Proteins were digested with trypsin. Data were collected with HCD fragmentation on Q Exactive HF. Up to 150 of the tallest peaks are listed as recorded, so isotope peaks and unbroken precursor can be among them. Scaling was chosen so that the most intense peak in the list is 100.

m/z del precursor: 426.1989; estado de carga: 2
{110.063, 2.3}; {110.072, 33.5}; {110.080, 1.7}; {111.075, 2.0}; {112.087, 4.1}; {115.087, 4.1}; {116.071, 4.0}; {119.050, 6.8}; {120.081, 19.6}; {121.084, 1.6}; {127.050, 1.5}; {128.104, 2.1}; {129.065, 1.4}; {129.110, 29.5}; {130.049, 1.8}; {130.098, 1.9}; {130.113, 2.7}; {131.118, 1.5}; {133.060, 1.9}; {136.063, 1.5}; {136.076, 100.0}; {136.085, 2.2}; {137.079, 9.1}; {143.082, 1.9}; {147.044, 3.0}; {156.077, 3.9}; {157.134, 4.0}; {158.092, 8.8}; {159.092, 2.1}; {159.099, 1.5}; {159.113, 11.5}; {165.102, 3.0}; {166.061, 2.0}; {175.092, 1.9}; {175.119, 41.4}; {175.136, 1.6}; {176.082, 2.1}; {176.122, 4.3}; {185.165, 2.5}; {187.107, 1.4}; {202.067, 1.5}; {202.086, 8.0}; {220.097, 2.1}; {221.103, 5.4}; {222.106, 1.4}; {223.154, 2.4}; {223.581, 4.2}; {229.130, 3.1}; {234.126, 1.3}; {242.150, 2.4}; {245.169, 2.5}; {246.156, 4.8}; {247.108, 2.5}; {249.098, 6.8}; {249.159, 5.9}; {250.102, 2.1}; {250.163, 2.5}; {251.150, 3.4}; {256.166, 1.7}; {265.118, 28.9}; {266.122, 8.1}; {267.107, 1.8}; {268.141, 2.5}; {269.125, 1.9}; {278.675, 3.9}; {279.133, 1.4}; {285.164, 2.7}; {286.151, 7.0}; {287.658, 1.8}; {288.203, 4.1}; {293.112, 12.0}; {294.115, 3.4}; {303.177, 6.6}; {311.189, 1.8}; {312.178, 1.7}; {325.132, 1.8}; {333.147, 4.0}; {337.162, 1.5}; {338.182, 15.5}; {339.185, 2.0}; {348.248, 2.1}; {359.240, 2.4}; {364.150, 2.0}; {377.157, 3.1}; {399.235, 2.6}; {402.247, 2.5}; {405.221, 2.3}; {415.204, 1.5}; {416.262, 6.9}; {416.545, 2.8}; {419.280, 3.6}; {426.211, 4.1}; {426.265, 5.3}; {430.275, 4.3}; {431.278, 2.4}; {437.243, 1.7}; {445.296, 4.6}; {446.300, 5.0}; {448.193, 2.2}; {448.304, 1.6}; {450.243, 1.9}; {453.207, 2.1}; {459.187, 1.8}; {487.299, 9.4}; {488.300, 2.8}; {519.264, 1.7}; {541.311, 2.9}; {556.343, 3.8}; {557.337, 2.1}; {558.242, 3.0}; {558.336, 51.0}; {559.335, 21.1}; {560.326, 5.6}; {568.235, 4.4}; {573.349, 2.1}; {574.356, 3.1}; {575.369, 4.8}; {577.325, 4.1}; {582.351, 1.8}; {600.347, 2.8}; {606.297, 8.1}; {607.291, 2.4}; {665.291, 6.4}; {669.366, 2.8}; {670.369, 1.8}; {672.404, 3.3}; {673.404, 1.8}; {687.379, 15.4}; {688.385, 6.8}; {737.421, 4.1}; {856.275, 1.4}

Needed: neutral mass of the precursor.
The value is 850.383 Da, the product of (m/z − 1.00728) and 2.

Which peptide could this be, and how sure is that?
SVPDDYR, 0.95

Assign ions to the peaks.
imm. R-NH3 (112.087); imm. Y (136.076); imm. Y isotope (137.079); y1-NH3 (158.092); a2 (159.113); y1 (175.119); y1 isotope (176.122); b2 (187.107); a3 (256.166); y5 2+ (333.147); y2 (338.182); y2 isotope (339.185); y3 (453.207); y4 (568.235); y5 (665.291)
Probably co-isolated: YEAAIQR (2+, m/z 425.72): b2 (293.112); y2 (303.177); b3 (364.150); y3 (416.262); y4 (487.299); y5 (558.336); y6 (687.379)